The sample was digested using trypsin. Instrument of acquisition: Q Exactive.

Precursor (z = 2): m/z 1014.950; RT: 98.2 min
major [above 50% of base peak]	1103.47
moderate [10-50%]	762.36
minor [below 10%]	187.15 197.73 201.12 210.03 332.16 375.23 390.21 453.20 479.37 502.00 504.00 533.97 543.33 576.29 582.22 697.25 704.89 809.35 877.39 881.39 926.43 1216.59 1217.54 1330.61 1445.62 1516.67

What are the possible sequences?
VSYYADNIPEDGEWNTR
Confidence: 99%

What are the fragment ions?
332.16 b_3-H2O, 390.21 y_3, 576.29 y_4, 762.36 y_6, 877.39 y_7, 926.43 b_8, 1103.47 y_9, 1330.61 y_11, 1445.62 y_12, 1516.67 y_13

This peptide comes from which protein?
Multidrug resistance-associated protein 5 (mrp-5, G5EE72), residues 1086 to 1102.

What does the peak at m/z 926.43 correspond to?
The peak at m/z 926.43 comes from b_8, that is, the first 8 residues (VSYYADNI), charge 1+.